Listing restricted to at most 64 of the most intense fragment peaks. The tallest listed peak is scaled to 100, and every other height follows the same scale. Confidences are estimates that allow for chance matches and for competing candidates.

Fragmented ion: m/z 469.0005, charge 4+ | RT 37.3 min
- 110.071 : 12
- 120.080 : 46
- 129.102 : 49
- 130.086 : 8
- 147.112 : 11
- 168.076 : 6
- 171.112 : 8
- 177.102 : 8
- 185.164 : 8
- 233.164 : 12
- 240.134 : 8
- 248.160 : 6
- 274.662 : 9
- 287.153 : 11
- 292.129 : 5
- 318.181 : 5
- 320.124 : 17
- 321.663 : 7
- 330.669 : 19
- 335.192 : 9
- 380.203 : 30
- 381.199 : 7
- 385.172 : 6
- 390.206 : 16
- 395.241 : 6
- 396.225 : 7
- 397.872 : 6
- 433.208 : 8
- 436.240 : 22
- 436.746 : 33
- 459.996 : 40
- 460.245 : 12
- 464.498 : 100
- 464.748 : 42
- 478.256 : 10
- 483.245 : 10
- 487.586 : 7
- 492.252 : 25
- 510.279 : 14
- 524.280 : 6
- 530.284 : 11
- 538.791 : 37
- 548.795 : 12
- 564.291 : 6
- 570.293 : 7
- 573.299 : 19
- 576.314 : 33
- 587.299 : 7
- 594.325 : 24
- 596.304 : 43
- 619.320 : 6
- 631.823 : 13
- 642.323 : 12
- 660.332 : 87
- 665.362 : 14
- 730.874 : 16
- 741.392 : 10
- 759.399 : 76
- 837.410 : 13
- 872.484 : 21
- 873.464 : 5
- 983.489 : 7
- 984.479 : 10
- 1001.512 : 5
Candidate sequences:
  QGVKPTAN[Deamidated]GFIVSHTSTK 99%
Molecular formula: C82H133N23O27
Mass error: -0.7 ppm
Bonds covered: 14 of 17
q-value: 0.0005
Species: Rhodotorula toruloides
Precursor neutral mass: 1871.973 Da
Stretches of unproven order: Q1-V3, P5-T6
Fragment annotation:
m/z 464.498: parent-H2O++++
m/z 660.332: y6
m/z 759.399: y7
m/z 129.102: y1-H2O
m/z 120.080: Imm-F
m/z 596.304: y11++
m/z 464.748: parent-NH3++++
m/z 538.791: y10++
m/z 436.746: y8++
m/z 380.203: y7++
m/z 492.252: b10-H2O++
m/z 594.325: b6-NH3
m/z 436.240: y4
m/z 872.484: y8
m/z 573.299: y5
m/z 330.669: y6++
m/z 320.124: N[Deamidated]GF internal
m/z 390.206: b8-H2O++
m/z 730.874: y14++
m/z 510.279: y9++
m/z 665.362: b7-NH3
m/z 631.823: y12++
m/z 837.410: b9-NH3
m/z 642.323: y6-H2O
m/z 548.795: b11-H2O++
m/z 110.071: Imm-H
m/z 530.284: y15+++
m/z 287.153: y5++
m/z 147.112: y1
m/z 741.392: y7-H2O
m/z 984.479: b10-NH3
m/z 335.192: y3
m/z 130.086: y1-NH3
m/z 433.208: N[Deamidated]GFI internal
m/z 983.489: b10-H2O
m/z 487.586: y14+++
m/z 587.299: y11-H2O++
m/z 321.663: y6-H2O++
m/z 396.225: b4-NH3
m/z 248.160: y2
m/z 385.172: PTAN[Deamidated] internal
m/z 397.872: y11+++
m/z 395.241: b4-H2O
m/z 168.076: b2-H2O
m/z 318.181: GFI internal
m/z 1001.512: b10

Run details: Species in the dataset: Yarrowia lipolytica and Rhodotorula toruloides. Recorded for this sample: strain: IFO0880; material: cells; method: label-free data-dependent acquisition, Orbitrap Fusion Lumos. The proteins underwent trypsin digestion. Fragmentation was carried out by HCD.